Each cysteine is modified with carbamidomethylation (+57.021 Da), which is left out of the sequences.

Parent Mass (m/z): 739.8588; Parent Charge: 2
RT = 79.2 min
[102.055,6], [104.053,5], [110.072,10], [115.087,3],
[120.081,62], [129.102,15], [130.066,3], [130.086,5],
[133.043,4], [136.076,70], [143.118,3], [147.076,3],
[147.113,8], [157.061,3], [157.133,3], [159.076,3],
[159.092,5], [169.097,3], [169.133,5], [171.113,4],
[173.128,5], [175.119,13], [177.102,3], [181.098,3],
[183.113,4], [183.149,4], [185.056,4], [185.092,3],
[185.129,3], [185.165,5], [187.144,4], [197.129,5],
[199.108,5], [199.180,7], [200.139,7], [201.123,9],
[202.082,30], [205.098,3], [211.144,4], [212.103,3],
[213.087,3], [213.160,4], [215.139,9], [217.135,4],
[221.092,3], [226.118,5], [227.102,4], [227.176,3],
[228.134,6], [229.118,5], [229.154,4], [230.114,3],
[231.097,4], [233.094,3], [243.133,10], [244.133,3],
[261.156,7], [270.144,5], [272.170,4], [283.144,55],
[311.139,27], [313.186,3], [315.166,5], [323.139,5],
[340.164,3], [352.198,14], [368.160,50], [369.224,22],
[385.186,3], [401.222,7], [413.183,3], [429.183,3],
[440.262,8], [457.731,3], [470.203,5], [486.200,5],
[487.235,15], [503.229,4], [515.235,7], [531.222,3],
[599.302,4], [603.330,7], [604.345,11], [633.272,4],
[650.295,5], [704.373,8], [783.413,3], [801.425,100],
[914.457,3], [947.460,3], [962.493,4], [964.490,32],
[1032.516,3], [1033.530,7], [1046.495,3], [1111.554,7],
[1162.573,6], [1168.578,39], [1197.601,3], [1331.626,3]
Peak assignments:
120.081	imm F
136.076	imm Y
169.097	int(AP)
171.113	int(PT-CO)
175.119	y1
177.102	int(GF-CO)
181.098	int(PT-H2O)
199.108	int(PT)
205.098	int(GF)
221.092	int(YG)
272.170	y2
283.144	a2
311.139	b2
340.164	a3
352.198	y3-NH3
368.160	b3
369.224	y3
401.222	y7^2
440.262	y4
487.235	a4
515.235	b4
531.222	int(YGFY)
603.330	y5
704.373	y6
783.413	y7-H2O
801.425	y7
947.460	y8-NH3
964.490	y8
1111.554	y9
1168.578	y10
1331.626	y11
Proposed peptides:
1) FYGFYPTYAPPR: 99%
Precursor error: +0.0 ppm
Share of listed intensity explained: 62%
Backbone bonds with an ion: 11 of 11
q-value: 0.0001
Protein's organism: Giardia intestinalis
Observed mass: 1477.703 Da

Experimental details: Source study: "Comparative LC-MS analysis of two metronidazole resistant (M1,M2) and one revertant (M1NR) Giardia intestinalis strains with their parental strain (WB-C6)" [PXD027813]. Sample: Giardia lamblia ATCC 50803. Proteomic comparison of two UV-mutagenesis-derived, in vitro selected metronidazole-resistant Giardia intestinalis lines (M1, M2) and a spontaneous sensitive revertant (M1NR) with their parental line WB-C6, to find changes underlying metronidazole resistance. Four replicates per line were grown without metronidazole; M1 was also grown with 20 µM metronidazole. Conditions of this sample: material: trophozoite cells; medium: TYI-S-33; strain: WB-C6; genotype: parental, metronidazole sensitive. The protease here was trypsin. Instrument and fragmentation method: Q Exactive Plus, HCD.